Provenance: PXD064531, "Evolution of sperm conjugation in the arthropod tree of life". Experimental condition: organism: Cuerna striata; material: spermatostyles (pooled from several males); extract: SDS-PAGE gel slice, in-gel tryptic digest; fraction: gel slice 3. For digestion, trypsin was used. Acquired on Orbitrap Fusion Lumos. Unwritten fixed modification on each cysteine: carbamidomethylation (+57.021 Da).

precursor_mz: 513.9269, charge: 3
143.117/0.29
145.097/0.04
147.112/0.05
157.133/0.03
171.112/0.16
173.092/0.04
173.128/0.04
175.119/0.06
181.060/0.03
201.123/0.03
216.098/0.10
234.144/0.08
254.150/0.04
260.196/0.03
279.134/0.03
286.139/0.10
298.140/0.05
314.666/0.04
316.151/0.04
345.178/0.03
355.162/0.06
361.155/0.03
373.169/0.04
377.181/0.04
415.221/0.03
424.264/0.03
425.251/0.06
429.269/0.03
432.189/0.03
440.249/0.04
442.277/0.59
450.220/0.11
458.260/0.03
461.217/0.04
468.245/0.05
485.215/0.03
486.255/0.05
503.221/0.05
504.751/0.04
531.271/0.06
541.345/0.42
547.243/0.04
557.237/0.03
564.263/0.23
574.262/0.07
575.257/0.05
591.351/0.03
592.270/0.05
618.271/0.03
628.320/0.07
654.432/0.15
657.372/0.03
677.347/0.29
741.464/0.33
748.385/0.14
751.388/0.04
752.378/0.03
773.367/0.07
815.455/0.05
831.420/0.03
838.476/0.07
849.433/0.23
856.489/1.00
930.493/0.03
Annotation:
- y1, 147.11
- y2, 234.14
- y4, 450.22
- y5, 564.26
- y6, 677.35
- y7, 748.39
- y8, 849.43
- b2, 216.10
- b6, 592.27
- y3-H2O, 345.18
- y3-H2O(2+), 173.09
- y8-H2O, 831.42
- y9-H2O, 930.49
- b4-H2O, 432.19
- b5-H2O, 503.22
- b6-H2O, 574.26
- int FSAA, 377.18
Assignment: SQFSAAVTALNSESK
Estimated confidence: very high
Modified residues: none
Elemental formula: C65H106N18O25
Monoisotopic mass: 1538.7577 Da
Explained intensity: 26%
From protein: Citrate synthase (g.23397, A0A1B6FW63)
Precursor neutral mass: 1538.759 Da
Specificity: one end was not made by the enzyme
Order not fixed by the main ion series: S1-Q2, F3-A6, S12-E13